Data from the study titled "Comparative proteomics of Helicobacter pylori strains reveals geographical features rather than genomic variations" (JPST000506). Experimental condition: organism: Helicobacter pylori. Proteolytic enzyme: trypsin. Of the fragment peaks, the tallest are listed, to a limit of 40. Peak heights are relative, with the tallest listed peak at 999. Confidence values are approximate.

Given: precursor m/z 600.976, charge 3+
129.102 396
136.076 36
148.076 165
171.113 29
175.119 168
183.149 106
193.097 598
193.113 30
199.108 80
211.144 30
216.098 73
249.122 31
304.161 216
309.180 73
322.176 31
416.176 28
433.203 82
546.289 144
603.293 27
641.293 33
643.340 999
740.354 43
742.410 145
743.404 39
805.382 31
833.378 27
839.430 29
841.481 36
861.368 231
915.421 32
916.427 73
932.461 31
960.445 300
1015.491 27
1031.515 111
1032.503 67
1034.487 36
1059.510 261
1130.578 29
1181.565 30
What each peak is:
- y1 +R, 175.119
- y2 +E, 304.161
- y3 +E, 433.203
- y4 +I, 546.289
- y5 +P, 643.340
- y5^2+, 322.176
- y6 +V, 742.410
- y7 +V, 841.481
- b4, 603.293
- b6 +EE, 861.368
- b7 +V, 960.445
- b8 +V, 1059.510
- y3-17, 416.176
- b13-17^2+, 805.382
- a1, 193.097
- a6, 833.378
- a8, 1031.515
- int. PI-28, 183.149
- int. PI, 211.144
- int. PEREE, 641.293
- int. PEREEV, 740.354
- immonium Y, 136.076
ID: (+57.02)-YPEREEVVVPIEER, probability 0.70
Measured neutral mass: 1799.906 Da